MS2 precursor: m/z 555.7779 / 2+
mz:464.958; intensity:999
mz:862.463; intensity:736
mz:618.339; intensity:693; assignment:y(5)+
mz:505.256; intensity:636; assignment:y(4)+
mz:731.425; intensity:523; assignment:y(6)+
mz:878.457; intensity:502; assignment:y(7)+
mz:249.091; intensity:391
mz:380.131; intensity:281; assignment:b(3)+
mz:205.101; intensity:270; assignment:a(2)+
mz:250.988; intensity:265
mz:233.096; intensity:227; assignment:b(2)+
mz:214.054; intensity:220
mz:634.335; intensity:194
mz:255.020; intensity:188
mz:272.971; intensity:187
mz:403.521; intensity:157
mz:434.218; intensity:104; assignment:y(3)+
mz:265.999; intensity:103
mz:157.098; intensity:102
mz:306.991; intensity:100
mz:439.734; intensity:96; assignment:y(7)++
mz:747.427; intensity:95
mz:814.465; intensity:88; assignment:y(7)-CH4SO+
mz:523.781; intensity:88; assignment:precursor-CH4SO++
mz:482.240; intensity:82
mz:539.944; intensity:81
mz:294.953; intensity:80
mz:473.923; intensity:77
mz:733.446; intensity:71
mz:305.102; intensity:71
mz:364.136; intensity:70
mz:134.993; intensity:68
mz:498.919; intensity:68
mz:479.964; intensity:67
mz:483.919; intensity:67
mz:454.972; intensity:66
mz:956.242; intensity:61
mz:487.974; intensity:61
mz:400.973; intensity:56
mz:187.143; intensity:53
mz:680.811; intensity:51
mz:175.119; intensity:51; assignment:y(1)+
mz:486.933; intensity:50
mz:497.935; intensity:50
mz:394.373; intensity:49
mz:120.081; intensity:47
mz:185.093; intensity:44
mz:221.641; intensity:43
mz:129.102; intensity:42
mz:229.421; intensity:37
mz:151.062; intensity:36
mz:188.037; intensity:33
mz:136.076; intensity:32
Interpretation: TMM(+15.99)LLAQMR (confidence 80%) / TM(+15.99)MLLAQMR (confidence 20%)
These differ only in where the modification sits.
Taxon: Homo sapiens

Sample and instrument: The sample comes from Homo sapiens. Digestion of the proteins employed trypsin. Frag. method: HCD.